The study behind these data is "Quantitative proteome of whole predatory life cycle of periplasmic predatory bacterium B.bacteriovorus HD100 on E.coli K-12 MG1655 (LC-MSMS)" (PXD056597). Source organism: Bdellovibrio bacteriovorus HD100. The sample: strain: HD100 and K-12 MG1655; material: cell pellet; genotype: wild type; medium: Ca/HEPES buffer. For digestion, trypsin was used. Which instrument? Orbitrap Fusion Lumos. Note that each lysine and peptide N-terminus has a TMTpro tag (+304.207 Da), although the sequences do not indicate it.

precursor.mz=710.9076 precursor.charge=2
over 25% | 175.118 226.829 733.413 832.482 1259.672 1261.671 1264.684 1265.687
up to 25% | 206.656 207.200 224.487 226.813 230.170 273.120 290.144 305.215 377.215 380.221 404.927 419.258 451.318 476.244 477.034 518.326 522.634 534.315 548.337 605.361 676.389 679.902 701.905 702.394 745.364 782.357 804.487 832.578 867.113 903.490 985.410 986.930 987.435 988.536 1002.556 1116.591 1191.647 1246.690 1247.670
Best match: NVSAGVISVDR
Confidence in the match: almost certain, 99%
Other possibilities: none in contention
Formula: C54[13C]7H106N16[15N]2O20
Calculated monoisotopic mass: 1419.8006 Da
Mass error: +0.0 ppm
Share of listed intensity explained: 29%
Backbone bonds with an ion: 9 of 10
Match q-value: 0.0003
From protein: histidine kinase (ntrY, Q6MIW0)
Location: 395-405
Taxon: Bdellovibrio bacteriovorus
Precursor neutral mass: 1419.801 Da
Order not shown by the fragments: S8-V9
Marked peaks: 175.118 [y1]; 832.482 [b6]; 733.413 [b5]; 903.490 [y9]; 419.258 [b1]; 702.394 [parent-NH3++]; 1246.690 [b10]; 1002.556 [y10]; 305.215 [tag ion]; 804.487 [a6]; 701.905 [parent-H2O++]; 518.326 [b2]; 676.389 [b4]; 605.361 [b3]; 273.120 [y2-NH3]; 476.244 [y4]; 290.144 [y2]